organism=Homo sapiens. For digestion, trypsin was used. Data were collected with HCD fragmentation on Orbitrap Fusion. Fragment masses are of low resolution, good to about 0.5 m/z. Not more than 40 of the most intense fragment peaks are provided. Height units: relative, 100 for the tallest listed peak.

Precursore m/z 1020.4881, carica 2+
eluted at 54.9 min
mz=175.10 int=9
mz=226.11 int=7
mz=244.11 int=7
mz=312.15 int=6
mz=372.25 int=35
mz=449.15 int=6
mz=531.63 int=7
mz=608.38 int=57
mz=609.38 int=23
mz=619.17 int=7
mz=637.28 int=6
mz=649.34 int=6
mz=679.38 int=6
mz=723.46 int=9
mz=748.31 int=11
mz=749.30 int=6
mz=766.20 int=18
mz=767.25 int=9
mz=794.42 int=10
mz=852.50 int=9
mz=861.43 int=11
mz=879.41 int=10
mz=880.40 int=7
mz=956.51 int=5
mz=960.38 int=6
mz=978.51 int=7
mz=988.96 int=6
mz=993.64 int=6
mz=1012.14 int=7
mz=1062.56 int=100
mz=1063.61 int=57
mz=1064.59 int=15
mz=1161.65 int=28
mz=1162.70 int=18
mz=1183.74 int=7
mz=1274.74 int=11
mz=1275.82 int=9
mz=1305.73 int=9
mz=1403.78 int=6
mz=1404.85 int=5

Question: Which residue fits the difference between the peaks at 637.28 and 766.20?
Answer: That is a gap of 128.92, so it matches glutamate (E) (residue mass 129.04).

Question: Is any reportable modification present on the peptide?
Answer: No, there is none to report.

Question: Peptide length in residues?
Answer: Number of residues: 18.

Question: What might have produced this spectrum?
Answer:
#1 SDDDGFEIVPIEDPAKHR	0.99

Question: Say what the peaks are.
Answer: 1062.56 is y9 | 608.38 is y5 | 1063.61 is y9 M+1 | 1161.65 is y10 | 609.38 is y5 M+1 | 766.20 is b7 | 1162.70 is y10 M+1 | 1274.74 is y11 | 861.43 is b8-H2O | 748.31 is b7-H2O | 879.41 is b8 | 175.10 is y1 or a2 | 852.50 is y7 | 767.25 is b7 M+1 | 723.46 is y6 | 1275.82 is y11 M+1 | 978.51 is b9 | 880.40 is b8 M+1 | 619.17 is b6-H2O | 749.30 is b7-H2O M+1 | 312.15 is y2 | 637.28 is b6 | 1403.78 is y12 | 960.38 is b9-H2O | 1404.85 is y12 M+1